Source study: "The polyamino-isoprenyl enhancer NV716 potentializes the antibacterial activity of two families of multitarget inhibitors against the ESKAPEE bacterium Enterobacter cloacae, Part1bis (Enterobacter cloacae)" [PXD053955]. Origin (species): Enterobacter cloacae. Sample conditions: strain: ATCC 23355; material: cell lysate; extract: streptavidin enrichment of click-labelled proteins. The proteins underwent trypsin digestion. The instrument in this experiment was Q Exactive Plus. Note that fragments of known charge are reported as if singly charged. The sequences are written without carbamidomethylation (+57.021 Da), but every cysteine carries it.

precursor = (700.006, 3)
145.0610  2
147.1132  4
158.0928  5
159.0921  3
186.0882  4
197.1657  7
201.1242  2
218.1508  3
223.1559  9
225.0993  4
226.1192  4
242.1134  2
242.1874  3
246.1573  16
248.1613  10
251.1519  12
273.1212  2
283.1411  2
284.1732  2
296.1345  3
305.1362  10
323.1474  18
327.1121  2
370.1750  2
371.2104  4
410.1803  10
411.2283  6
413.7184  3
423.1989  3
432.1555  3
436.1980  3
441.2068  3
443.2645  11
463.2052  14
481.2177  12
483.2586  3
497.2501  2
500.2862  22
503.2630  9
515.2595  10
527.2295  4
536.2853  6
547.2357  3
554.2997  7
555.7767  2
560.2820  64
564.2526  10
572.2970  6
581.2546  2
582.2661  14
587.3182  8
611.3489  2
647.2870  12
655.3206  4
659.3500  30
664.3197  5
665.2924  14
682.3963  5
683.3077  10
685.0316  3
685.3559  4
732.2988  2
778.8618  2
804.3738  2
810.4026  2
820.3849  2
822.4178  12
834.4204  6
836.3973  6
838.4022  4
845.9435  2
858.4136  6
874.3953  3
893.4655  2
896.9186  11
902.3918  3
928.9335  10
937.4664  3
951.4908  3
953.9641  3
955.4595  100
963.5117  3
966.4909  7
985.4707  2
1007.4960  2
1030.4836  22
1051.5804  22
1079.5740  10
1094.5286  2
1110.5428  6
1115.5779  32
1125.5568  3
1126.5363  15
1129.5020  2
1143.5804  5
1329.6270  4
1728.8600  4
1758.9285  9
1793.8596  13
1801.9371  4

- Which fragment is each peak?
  {"147.11": "y1", "248.16": "y2", "411.23": "y3", "611.35": "y5", "858.41": "y7", "955.46": "y8", "1125.56": "y10", "1329.63": "y12", "928.93": "y17++", "985.47": "y18++", "242.19": "b2", "413.72": "b8++", "1030.48": "b10", "1143.58": "b11", "572.30": "b11++", "664.32": "b13++", "937.47": "y8-H2O", "966.49": "b10-CH4SO", "1079.57": "b11-CH4SO", "1126.54": "b11-NH3", "655.32": "b13-H2O++", "778.86": "b15-H2O++", "1115.58": "a11", "432.16": "int. PSCS"}

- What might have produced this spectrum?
  KISVM(+15.99)GHGM(+15.99)GIPSCSIYTK - 99%

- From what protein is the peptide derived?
  Purine nucleoside phosphorylase DeoD-type (deoD, A0A144DXX3), residues 57 to 75.

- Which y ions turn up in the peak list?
  y1, y2, y3, y5, y7, y8, y10, y12, y17 and y18.

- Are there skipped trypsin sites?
  Yes, 1: after K1.

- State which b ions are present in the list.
  b2, b8, b10, b11 and b13.